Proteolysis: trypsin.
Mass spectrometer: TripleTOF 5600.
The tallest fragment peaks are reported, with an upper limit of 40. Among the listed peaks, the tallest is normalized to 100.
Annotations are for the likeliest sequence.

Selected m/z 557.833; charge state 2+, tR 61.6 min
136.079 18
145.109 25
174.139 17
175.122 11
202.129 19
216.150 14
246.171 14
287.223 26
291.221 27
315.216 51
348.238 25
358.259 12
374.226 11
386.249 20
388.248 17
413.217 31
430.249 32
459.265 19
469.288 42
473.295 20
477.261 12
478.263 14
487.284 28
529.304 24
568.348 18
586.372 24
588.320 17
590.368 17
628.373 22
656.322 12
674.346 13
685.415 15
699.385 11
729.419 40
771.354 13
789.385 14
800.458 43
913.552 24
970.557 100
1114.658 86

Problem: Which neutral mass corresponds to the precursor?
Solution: That works out to 1113.651 Da: (m/z − 1.00728) × 2.

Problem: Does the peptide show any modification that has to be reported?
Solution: Yes, an iTRAQ 4-plex tag on the N-terminus.

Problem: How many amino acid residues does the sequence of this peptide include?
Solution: Residues: 10.

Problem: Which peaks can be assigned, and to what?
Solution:
- 145.109: intact tag
- 174.139: a1+
- 175.122: y1+
- 202.129: b1+
- 287.223: a2+
- 315.216: b2+
- 358.259: a3+
- 386.249: b3+
- 413.217: y4-NH3+
- 430.249: y4+
- 469.288: b4-H2O+
- 529.304: y5+
- 568.348: b5-H2O+
- 586.372: b5+
- 628.373: y6+
- 729.419: y7+
- 800.458: y8+
- 913.552: y9+
- 1114.658: parent+

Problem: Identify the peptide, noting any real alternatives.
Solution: (itraq4)-GLATVVPSAR
Match confidence: 99%

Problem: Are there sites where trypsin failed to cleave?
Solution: Zero missed sites.

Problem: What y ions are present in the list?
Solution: y1, y4, y5, y6, y7, y8 and y9.